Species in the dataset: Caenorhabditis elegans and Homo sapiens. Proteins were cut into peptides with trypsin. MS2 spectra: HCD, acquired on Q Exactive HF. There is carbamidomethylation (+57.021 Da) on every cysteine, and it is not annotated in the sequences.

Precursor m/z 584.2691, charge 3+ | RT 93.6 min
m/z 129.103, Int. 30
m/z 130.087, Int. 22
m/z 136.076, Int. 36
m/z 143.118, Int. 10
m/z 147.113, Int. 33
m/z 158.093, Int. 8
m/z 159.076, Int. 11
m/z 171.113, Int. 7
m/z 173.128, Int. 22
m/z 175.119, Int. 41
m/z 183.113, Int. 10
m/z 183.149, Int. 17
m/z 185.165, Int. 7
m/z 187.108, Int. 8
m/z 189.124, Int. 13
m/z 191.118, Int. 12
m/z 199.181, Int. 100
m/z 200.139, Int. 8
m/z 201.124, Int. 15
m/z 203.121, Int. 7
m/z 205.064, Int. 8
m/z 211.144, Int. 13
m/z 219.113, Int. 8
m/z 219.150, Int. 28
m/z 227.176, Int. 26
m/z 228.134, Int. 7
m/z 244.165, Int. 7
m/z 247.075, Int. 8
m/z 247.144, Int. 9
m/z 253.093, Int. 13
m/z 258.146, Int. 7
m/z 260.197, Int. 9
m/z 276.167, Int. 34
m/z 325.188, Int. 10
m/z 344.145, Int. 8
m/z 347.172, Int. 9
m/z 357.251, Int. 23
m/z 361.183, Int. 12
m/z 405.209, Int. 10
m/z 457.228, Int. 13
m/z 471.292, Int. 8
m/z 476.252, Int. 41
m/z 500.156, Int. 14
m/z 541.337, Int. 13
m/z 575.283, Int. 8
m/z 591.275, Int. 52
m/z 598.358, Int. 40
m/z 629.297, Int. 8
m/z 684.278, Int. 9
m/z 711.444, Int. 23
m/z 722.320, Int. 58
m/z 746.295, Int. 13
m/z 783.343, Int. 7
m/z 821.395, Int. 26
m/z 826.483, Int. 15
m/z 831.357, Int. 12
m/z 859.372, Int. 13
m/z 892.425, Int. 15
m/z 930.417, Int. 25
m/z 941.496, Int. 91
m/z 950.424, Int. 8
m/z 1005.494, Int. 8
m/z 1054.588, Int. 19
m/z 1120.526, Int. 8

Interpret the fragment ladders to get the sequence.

Precursor (3+) at m/z 584.2691: neutral mass 1749.785 Da.

From the C-terminus, the y series, with water plus one proton (19.018) as its origin:
y1 175.119: +156.101 = R
y2 276.167: +101.048 = T
y3 405.209: +129.042 = E
y4 476.252: +71.043 = A
y5 591.275: +115.023 = D
y6 722.320: +131.045 = M
y7 821.395: +99.075 = V
y8 892.425: +71.030 = A
y9 1005.494: +113.069 = L/I
y10 1120.526: +115.032 = D
Subtract the last y ion from the whole peptide (MH+): 630.27 = a gap of unknown composition

For the b series, read from the N-terminus and start from a proton (1.007):
b2 247.144: +246.137 = a gap that could be F + V
b? 746.295: +499.151 = a gap of unknown composition
b? 859.372: +113.077 = L/I
b? 930.417: +71.045 = A

Across the two ladders, b 247.144 to the complement of y 1120.526: 384.13 = a gap of unknown composition

Sequence with mass gaps: [246.137 Da][384.13 Da]DLAVMDAETR. Each L may be isoleucine.

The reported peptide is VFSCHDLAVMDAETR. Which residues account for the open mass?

Gap 246.137 -> VF (246.137)
Gap 384.13 -> SC[Carbamidomethyl]H (384.122)
The whole peptide comes to 1749.781 Da, against 1749.785 measured.

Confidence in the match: 99%
Peaks accounted for:
175.119: y1 +R
276.167: y2 +T
405.209: y3 +E
476.252: y4 +A
591.275: y5 +D
722.320: y6 +M
821.395: y7 +V
892.425: y8 +A
1005.494: y9 +L
1120.526: y10 +D
629.297: y11^2 +H
247.144: b2 +VF
746.295: b6
859.372: b7 +L
930.417: b8 +A
158.093: y1-17
219.150: a2
500.156: internal-SCHD